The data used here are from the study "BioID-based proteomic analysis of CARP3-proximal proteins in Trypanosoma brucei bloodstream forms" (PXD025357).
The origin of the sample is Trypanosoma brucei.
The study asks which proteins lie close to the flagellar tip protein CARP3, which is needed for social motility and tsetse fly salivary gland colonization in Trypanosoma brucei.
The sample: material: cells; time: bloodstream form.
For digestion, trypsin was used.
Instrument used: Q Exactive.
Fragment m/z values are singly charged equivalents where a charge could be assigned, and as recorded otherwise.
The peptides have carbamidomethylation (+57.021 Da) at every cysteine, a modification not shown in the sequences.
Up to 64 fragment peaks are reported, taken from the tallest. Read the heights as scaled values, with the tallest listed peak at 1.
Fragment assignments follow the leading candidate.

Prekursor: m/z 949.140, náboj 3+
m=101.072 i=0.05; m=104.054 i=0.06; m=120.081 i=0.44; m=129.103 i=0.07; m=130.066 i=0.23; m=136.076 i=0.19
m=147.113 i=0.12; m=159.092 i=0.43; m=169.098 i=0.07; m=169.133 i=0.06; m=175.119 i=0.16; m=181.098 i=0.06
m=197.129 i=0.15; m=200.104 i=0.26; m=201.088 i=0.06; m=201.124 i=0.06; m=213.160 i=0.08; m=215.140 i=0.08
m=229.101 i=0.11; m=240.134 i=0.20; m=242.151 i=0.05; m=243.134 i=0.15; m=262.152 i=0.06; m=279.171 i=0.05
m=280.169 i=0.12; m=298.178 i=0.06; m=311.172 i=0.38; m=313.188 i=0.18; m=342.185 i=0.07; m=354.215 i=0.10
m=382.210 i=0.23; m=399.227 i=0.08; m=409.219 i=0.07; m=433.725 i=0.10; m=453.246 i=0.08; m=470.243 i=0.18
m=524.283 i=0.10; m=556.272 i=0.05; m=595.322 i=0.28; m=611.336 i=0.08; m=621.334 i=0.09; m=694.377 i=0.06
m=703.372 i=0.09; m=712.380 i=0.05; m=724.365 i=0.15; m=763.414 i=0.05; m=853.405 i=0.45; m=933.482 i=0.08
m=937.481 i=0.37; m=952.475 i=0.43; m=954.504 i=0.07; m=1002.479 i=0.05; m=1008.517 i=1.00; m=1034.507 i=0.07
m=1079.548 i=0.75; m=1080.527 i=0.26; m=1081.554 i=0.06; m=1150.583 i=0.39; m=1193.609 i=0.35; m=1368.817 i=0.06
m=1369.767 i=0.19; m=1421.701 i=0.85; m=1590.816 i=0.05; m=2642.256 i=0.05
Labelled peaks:
- y1, 175.12
- y2, 262.15
- y3, 409.22
- y5, 595.32
- y6, 724.37
- y7, 853.41
- y8, 952.48
- y9, 1080.53
- y10, 1193.61
- y12, 1421.70
- b2, 243.13
- b6, 611.34
- b7, 712.38
- b7-H2O, 694.38
- a2, 215.14
- PTV internal, 298.18
- PML internal, 342.19
- PTVT internal, 399.23
- PMLQ internal, 470.24
- immonium Q, 101.07
- immonium M, 104.05
- immonium F, 120.08
- immonium W, 159.09
Best hit: LEAPTVTPVTDNWPMLQVEESVFSR [confident]
Mods: none | Bond coverage: 13 of 24 | From protein: Coatomer subunit alpha (Tb04.5D20.570, Q57UT0) | Organism: Trypanosoma brucei | Observed mass: 2844.398 Da